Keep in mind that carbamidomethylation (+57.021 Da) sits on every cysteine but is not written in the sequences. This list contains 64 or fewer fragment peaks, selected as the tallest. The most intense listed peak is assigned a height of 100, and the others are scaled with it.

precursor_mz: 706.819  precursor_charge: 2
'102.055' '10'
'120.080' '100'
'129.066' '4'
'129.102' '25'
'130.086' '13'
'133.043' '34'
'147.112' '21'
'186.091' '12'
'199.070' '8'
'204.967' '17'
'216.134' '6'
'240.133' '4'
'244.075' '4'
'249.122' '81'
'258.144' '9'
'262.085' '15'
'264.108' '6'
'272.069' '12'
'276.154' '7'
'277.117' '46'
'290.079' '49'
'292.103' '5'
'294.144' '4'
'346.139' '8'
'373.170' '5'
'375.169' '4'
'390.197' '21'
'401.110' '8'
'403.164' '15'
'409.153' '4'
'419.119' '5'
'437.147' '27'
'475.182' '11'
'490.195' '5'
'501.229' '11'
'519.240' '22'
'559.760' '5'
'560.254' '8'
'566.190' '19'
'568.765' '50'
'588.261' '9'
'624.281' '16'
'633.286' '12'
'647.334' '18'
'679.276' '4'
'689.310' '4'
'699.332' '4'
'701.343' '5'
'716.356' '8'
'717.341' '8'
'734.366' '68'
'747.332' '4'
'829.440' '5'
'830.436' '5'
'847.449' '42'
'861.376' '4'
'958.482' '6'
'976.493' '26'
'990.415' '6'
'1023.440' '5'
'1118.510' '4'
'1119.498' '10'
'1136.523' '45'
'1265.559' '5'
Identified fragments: 147.112 -> y1 +K, 276.154 -> y2 +E, 390.197 -> y3 +N, 519.240 -> y4 +E, 647.334 -> y5 +K, 734.366 -> y6 +S, 847.449 -> y7 +I, 976.493 -> y8 +E, 1136.523 -> y9 +C, 568.765 -> y9++, 1265.559 -> y10 +E, 633.286 -> y10++, 277.117 -> b2 +FE, 437.147 -> b3 +C, 566.190 -> b4 +E, 679.276 -> b5 +I, 1023.440 -> b8 +SKE, 129.102 -> y1-H2O, 130.086 -> y1-NH3, 258.144 -> y2-H2O, 373.170 -> y3-NH3, 501.229 -> y4-H2O, 716.356 -> y6-H2O, 717.341 -> y6-NH3, 829.440 -> y7-H2O, 958.482 -> y8-H2O, 1118.510 -> y9-H2O, 559.760 -> y9-H2O++, 560.254 -> y9-NH3++, 624.281 -> y10-H2O++, 249.122 -> a2, 409.153 -> a3, 216.134 -> int. SK, 262.085 -> int. EC-CO, 272.069 -> int. EC-H2O, 290.079 -> int. EC, 401.110 -> int. ECE-H2O, 403.164 -> int. CEI, 419.119 -> int. ECE, 490.195 -> int. CEIS, 102.055 -> imm. E, 120.080 -> imm. F, 133.043 -> imm. C(cam)
Proposed peptides:
1. FECEISKENEK (confidence 99%)
Elemental formula: C59H93N15O23S
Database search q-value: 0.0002
Protein: Titin (Ttn, A2ASS6)
Residues: 14182-14192
Organism: Mus musculus
Neutral mass: 1411.623 Da
Stretches of unproven order: none

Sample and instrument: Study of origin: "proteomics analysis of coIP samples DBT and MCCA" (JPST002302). Sample species: Mus musculus. Recorded for this sample: genotype: wild type; treatment: anti-MCCA antibody pull-down. Cleavage enzyme: trypsin. The mass spectrometer used was Q Exactive, with HCD as the fragmentation method.